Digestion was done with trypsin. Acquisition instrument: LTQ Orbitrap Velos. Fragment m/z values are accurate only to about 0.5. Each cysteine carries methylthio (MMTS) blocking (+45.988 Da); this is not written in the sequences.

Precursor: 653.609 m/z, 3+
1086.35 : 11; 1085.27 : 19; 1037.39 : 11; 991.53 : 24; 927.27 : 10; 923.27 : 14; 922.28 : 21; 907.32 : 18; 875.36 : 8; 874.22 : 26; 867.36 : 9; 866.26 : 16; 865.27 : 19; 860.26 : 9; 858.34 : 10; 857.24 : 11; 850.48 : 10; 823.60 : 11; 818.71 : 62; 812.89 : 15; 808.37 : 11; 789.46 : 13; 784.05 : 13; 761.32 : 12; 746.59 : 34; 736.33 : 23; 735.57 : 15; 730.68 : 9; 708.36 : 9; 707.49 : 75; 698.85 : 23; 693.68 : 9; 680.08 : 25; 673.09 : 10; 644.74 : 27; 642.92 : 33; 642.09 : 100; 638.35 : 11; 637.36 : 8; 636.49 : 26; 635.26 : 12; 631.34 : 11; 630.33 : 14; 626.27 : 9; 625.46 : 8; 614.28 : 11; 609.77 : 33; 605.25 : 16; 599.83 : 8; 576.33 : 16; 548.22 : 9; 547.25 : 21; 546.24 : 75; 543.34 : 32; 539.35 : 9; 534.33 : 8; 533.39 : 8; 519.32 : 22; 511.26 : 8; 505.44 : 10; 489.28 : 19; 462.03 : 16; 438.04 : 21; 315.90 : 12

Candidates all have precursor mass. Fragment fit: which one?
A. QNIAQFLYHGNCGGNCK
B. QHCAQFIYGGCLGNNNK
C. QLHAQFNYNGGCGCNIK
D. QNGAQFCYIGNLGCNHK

Option B, QHCAQFIYGGCLGNNNK. Count the b and y ions that match: 3 for A, 20 for B, 2 for C and 3 for D.

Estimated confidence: 99%
Assigned peaks: 489.28 [y4], 546.24 [y5 +G], 808.37 [y7 +CL], 865.27 [y8 +G], 922.28 [y9 +G], 1085.27 [y10 +Y], 543.34 [y10++], 599.83 [y11++ +I], 614.28 [b5], 761.32 [b6 +F], 874.22 [b7 +I], 1037.39 [b8 +Y], 519.32 [b8++], 576.33 [b10++ +GG], 707.49 [b12++ +CL], 534.33 [y10-H2O++], 857.24 [b7-NH3], 547.25 [y5 isotope], 875.36 [b7 isotope], 923.27 [y9 isotope], 1086.35 [y10 isotope]